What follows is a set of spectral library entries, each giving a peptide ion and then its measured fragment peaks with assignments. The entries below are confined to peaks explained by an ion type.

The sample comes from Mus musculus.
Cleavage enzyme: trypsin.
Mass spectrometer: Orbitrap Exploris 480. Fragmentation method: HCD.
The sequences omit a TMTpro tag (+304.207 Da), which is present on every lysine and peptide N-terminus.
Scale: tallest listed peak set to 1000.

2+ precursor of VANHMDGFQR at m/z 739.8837
```
158.094, 31 (y1-NH3)
175.120, 192 (y1)
286.153, 64 (y2-NH3)
305.216, 91 (whole tag)
323.149, 29 (internal-ANH)
376.291, 89 (a1)
404.285, 185 (b1)
450.249, 29 (y3)
475.322, 53 (b2)
486.751, 64 (b6²⁺)
490.245, 26 (y4-NH3)
507.270, 1000 (y4)
515.263, 57 (b7²⁺)
589.367, 118 (b3)
622.297, 64 (y5)
698.432, 27 (a4)
708.414, 33 (b4-H2O)
726.425, 49 (b4)
730.880, 29 (parent-H2O²⁺)
731.369, 57 (parent-NH3²⁺)
753.339, 47 (y6)
873.373, 49 (y7-NH3)
890.398, 58 (y7)
972.496, 115 (b6)
987.422, 34 (y8-NH3)
1004.442, 36 (y8)
1058.455, 42 (y9-NH3)
1075.480, 155 (y9)
```
How sure: near certain, 99%

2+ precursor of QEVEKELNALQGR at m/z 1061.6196
```
175.120, 692 (y1)
232.142, 238 (y2)
305.216, 768 (whole tag)
360.201, 283 (y3)
433.276, 683 (b1)
473.286, 204 (y4)
534.324, 211 (a2)
544.323, 377 (y5)
562.320, 544 (b2)
633.399, 394 (a3)
641.340, 239 (y6-NH3)
658.368, 337 (y6)
661.389, 373 (b3)
666.904, 198 (y9²⁺)
771.452, 892 (y7)
789.956, 238 (b8²⁺)
825.476, 300 (b9²⁺)
882.020, 307 (b10²⁺)
900.496, 400 (y8)
946.047, 295 (b11²⁺)
1052.609, 284 (parent-H2O²⁺)
1053.107, 1000 (parent-NH3²⁺)
1222.737, 237 (b5)
1332.801, 627 (y9)
1351.784, 338 (b6)
1461.846, 429 (y10)
1560.919, 376 (y11)
1578.910, 238 (b8)
1689.956, 497 (y12)
```
How sure: near certain, 99%

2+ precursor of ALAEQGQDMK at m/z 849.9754
```
305.216, 513 (whole tag)
348.259, 278 (a1)
376.254, 1000 (b1)
451.323, 603 (y1)
461.343, 129 (a2)
489.339, 436 (b2)
532.381, 157 (a3)
560.375, 507 (b3)
582.363, 532 (y2)
689.418, 349 (b4)
697.392, 319 (y3)
817.481, 167 (b5)
825.455, 92 (y4)
882.476, 309 (y5)
1117.591, 280 (b8)
```
How sure: near certain, 99%